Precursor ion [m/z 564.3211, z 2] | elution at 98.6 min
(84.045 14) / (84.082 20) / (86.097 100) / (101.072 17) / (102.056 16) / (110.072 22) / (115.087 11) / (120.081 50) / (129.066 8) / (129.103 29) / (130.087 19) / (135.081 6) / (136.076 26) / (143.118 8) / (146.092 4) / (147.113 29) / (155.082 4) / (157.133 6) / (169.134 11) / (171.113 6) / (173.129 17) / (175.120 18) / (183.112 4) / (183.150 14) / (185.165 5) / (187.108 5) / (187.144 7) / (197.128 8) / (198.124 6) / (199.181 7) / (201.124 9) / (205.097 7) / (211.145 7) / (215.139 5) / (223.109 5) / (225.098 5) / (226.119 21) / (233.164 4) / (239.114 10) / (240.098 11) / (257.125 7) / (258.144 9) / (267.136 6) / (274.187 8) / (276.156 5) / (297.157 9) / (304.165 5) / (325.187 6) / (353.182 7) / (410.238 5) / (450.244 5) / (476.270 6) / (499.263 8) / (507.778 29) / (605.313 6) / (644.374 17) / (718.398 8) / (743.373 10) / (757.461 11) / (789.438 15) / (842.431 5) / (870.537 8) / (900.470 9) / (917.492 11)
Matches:
1. LPQALESLEK: 99%
Mods: none | Formula: C50H86N12O17 | Calculated mass: 1126.6234 Da | Explained intensity: 49% | Bond coverage: 8 of 9 | Protein's organism: Caenorhabditis elegans | Neutral mass: 1126.628 Da
Peak annotations: 86.097 = imm L/I; 129.103 = y1-H2O+; 147.113 = y1+; 507.778 = y9++; 84.082 = imm K-NH3; 130.087 = y1-NH3+; 101.072 = imm Q; 102.056 = imm E; 789.438 = y7+; 183.150 = a2+; 84.045 = imm E-H2O; 917.492 = y8+; 297.157 = int. PQA; 900.470 = y8-NH3+; 258.144 = y2-H2O+; 499.263 = y9-NH3++; 718.398 = y6+; 211.145 = b2+; 605.313 = y5+; 476.270 = y4+; 276.156 = y2+; 450.244 = y8-H2O++; 410.238 = b4+

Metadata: The study's record names Caenorhabditis elegans and Homo sapiens. Cleaved with trypsin. MS/MS on Q Exactive HF, fragmentation by HCD.